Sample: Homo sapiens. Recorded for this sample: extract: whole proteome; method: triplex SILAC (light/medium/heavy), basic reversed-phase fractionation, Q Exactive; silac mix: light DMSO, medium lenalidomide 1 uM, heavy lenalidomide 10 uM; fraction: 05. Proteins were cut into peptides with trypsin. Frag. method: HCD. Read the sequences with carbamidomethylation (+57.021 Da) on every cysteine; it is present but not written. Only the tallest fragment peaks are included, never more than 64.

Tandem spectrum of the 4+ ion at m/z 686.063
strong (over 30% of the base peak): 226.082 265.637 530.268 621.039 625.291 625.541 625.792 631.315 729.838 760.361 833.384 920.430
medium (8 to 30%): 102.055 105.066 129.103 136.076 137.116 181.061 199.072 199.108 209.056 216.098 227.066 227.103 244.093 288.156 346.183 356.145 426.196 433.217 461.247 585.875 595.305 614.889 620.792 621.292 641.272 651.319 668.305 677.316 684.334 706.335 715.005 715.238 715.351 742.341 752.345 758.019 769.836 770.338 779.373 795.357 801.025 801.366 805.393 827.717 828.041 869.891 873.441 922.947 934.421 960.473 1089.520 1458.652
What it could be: {"ENPEEDEDQRNPAKESLETPSNGR": "confident"}
Formula: C109H173N35O48
Intensity explained: 58%
Protein: Sterol O-acyltransferase 1 (SOAT1, P35610)
Measured neutral mass: 2740.223 Da
Identified fragments: 833.384 [y22^3+], 530.268 [y5], 625.541 [y22^4+ M+1], 625.792 [y22^4+ M+2], 226.082 [b2-18], 625.291 [y22^4+], 760.361 [y7], 631.315 [y6], 265.637 [y5^2+], 758.019 [y20^3+], 244.093 [b2], 216.098 [a2], 102.055 [a1], 227.103 [int. PE], 595.305 [y16^3+], 433.217 [y4], 715.005 [y19^3+], 960.473 [y9], 199.108 [int. TP], 356.145 [int. PEE], 1089.520 [y10], 715.238 [int. PEEDED], 770.338 [b20^3+], 227.066 [b2-17], 346.183 [y3], 742.341 [y7-18], 873.441 [y8]